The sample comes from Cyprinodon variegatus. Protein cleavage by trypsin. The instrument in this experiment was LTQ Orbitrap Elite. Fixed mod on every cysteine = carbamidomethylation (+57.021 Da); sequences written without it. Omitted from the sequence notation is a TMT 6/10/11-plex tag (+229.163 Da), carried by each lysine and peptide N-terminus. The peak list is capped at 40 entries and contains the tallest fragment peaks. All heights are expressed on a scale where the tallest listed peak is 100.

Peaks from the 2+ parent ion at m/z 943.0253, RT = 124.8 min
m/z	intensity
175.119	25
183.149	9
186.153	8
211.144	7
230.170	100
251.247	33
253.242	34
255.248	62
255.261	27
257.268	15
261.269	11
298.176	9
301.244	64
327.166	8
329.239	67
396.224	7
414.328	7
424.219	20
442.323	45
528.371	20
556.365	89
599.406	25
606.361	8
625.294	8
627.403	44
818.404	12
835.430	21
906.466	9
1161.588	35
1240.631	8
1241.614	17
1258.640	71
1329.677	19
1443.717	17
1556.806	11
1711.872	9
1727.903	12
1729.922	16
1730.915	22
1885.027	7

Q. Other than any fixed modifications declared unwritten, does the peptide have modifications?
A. No.

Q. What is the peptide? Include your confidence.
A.
- VLNAPPGTAPISFSER, 0.99

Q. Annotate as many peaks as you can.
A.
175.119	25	y1
183.149	9	internal PI-CO
186.153	8	?
211.144	7	internal PI
230.170	100	intact tag
251.247	33	?
253.242	34	?
255.248	62	?
255.261	27	?
257.268	15	?
261.269	11	?
298.176	9	internal PIS
301.244	64	a1
327.166	8	internal PGTA
329.239	67	b1
396.224	7	internal LNAP
414.328	7	a2
424.219	20	internal PPGTA
442.323	45	b2
528.371	20	a3
556.365	89	b3
599.406	25	a4
606.361	8	?
625.294	8	y5
627.403	44	b4
818.404	12	y7-NH3
835.430	21	y7
906.466	9	y8
1161.588	35	y11
1240.631	8	y12-H2O
1241.614	17	y12-NH3
1258.640	71	y12
1329.677	19	y13
1443.717	17	y14
1556.806	11	y15
1711.872	9	?
1727.903	12	?
1729.922	16	?
1730.915	22	?
1885.027	7	p

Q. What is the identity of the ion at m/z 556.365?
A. What appears at m/z 556.365 is b3, namely the first 3 residues (VLN), charge 1+.